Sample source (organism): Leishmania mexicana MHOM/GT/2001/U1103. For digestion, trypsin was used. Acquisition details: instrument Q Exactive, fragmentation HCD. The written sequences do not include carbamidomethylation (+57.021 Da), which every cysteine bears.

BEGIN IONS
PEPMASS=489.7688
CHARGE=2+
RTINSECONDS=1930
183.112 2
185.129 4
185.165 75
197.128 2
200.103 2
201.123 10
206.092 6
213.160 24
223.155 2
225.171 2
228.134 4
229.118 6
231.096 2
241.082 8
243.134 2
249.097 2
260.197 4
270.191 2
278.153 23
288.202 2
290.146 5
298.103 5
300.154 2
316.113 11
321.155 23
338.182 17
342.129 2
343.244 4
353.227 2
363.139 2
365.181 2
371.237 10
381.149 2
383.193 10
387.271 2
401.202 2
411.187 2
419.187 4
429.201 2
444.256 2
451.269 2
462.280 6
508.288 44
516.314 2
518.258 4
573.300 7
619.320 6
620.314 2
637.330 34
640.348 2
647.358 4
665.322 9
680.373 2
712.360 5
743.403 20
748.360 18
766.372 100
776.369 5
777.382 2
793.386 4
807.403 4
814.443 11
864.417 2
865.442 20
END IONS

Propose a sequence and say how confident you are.
LVEEGIYR (0.99)

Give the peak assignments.
185.165  a2
201.123  int(VE-CO)
213.160  b2
229.118  int(VE)
298.103  int(EEG-H2O)
300.154  int(EGI)
316.113  int(EEG)
321.155  y2-NH3
338.182  y2
429.201  int(EEGI)
451.269  y3
508.288  y4
619.320  y5-H2O
637.330  y5
748.360  y6-H2O
766.372  y6
865.442  y7

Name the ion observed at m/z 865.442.
The ion y7 gives the peak at m/z 865.442; it corresponds to the last 7 residues (VEEGIYR), charge 1+.

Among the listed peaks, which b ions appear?
b2.